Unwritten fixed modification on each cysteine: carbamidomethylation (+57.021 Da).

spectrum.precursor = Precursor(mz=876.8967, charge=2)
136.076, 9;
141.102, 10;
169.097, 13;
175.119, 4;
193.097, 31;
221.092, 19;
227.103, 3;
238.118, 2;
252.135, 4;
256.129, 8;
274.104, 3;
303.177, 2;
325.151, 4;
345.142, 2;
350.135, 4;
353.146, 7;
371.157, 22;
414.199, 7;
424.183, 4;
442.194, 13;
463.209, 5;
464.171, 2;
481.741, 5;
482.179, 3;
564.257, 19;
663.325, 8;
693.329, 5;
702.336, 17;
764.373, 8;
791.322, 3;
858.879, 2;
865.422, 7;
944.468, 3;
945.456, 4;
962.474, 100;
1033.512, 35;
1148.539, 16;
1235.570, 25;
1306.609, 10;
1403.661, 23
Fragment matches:
175.119  y1
303.177  y2
463.209  y3
564.257  y4
663.325  y5
764.373  y6
865.422  y7
962.474  y8
481.741  y8(2+)
1033.512  y9
1148.539  y10
1235.570  y11
1306.609  y12
1403.661  y13
702.336  y13(2+)
221.092  b2
350.135  b3
791.322  b8
944.468  y8-18
945.456  y8-17
693.329  y13-18(2+)
193.097  a2
141.102  internal-PA-28
169.097  internal-PA
227.103  internal-EP
238.118  internal-PAS-18
256.129  internal-PAS
274.104  internal-ASD
345.142  internal-ASDA
371.157  internal-PASD
442.194  internal-PASDA
136.076  Imm-Y
Rank 1: GYEPASDAPTTVTCQR
Reliability: very high, 99%
PTMs: only the fixed ones; Theoretical neutral mass: 1751.7785 Da; Error: +0.2 ppm; Neutral mass: 1751.779 Da; Residues whose order the peaks leave open: G1-Y2

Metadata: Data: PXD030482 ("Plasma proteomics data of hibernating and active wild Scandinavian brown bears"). Source organism: Ursus arctos arctos. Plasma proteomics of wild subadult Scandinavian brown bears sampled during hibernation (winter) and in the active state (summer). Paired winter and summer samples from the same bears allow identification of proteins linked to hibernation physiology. Recorded for this sample: material: blood plasma (EDTA); extract: 50K MWCO filter permeate. The protease used was trypsin. How were the spectra acquired? On Q Exactive HF, using HCD.